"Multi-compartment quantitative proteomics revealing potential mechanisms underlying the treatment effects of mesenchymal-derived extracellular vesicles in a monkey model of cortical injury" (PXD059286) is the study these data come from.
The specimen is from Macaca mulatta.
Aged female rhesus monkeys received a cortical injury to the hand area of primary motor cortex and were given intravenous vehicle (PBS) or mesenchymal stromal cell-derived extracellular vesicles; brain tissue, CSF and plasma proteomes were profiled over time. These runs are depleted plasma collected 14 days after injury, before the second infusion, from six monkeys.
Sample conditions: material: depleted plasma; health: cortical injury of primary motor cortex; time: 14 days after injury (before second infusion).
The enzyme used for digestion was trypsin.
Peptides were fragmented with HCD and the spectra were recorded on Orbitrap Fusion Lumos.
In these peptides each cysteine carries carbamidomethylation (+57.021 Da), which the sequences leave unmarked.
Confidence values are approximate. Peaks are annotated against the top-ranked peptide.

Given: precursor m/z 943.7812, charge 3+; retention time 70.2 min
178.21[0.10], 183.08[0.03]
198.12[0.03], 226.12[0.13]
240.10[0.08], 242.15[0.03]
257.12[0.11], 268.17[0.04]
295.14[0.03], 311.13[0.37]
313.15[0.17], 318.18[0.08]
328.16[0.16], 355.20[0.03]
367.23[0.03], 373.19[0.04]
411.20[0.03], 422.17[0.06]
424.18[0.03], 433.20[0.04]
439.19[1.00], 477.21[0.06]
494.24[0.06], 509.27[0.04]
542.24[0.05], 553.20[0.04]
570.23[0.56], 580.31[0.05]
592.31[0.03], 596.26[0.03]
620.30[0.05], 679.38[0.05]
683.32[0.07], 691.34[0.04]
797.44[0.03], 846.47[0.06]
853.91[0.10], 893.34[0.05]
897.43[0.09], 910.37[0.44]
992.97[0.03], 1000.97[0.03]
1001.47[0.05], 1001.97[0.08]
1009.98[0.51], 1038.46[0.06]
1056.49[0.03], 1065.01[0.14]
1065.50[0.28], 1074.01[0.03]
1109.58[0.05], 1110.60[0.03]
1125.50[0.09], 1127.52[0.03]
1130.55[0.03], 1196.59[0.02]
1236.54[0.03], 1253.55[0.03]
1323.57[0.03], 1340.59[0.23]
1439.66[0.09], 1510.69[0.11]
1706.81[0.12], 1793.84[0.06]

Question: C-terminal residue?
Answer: Lysine, i.e. K.

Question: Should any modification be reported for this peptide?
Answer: Yes, as follows: cyclisation to pyroglutamate on the N-terminus.

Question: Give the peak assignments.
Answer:
318.18,y3 +NGK
433.20,y4 +D
596.26,y5 +Y
910.37,y8 +PGC
1038.46,y9 +K
1125.50,y10 +S
1253.55,y11 +Q
1340.59,y12 +S
1439.66,y13 +V
1510.69,y14 +A
1706.81,y16 +PV
853.91,y16^2+
1793.84,y17 +S
897.43,y17^2+
1009.98,y19^2+ +PQ
1074.01,y20^2+ +Q
1130.55,y21^2+ +I
183.08,b2 +[-17.0265]-QA
311.13,b3 +Q
439.19,b4 +Q
570.23,b5 +M
683.32,b6 +I
893.34,y8-17
1236.54,y11-17
1323.57,y12-17
1000.97,y19-18^2+
1001.47,y19-17^2+
1065.01,y20-18^2+
1065.50,y20-17^2+
422.17,b4-17
553.20,b5-17
411.20,a4
542.24,a5
198.12,internal QP-28
226.12,internal QP
242.15,internal IQ
257.12,internal QQ
268.17,internal PVA
295.14,internal PQS-18
313.15,internal PQS
328.16,internal AQQ
355.20,internal SPVA
367.23,internal PVAV
373.19,internal QMI
509.27,internal PQSPV
580.31,internal PQSPVA
1001.97,y19-17^2+ isotope

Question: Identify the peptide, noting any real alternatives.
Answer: [-17.0265]-QAQQMIQPQSPVAVSQSKPGCYDNGK (prob. 99%)